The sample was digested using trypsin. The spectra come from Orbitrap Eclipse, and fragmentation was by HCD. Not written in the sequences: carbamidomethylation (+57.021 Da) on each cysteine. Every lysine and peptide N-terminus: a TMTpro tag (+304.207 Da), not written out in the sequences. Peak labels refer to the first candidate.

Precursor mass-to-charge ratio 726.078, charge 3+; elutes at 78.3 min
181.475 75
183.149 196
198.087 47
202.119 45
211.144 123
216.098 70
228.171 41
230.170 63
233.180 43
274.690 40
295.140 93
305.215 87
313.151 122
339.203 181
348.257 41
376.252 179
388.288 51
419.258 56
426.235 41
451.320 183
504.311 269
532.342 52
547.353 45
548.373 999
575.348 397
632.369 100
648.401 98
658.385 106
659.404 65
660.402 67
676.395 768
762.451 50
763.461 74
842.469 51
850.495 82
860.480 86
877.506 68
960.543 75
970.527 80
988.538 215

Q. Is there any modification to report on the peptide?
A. Modifications to report: none.

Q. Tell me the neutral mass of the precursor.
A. 2175.212 Da, obtained as 3 × (m/z − 1.00728).

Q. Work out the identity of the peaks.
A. 451.320 (y1) | 548.373 (y2) | 274.690 (y2++) | 763.461 (y4) | 850.495 (y5) | 376.252 (b1) | 504.311 (b2) | 575.348 (b3) | 676.395 (b4) | 860.480 (b6) | 988.538 (b7) | 659.404 (y3-NH3) | 960.543 (y6-H2O) | 658.385 (b4-H2O) | 842.469 (b6-H2O) | 970.527 (b7-H2O) | 348.257 (a1) | 547.353 (a3) | 648.401 (a4) | 183.149 (PL-CO internal) | 198.087 (SQ-H2O internal) | 211.144 (PL internal) | 216.098 (SQ internal) | 295.140 (PSQ-H2O internal) | 313.151 (PSQ internal) | 339.203 (QPL internal) | 426.235 (SQPL internal) | 305.215 (tag ion)

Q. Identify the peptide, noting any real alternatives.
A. AQATPSQPLQSSQPK
Assignment confidence: secure, 99%
Other contenders: -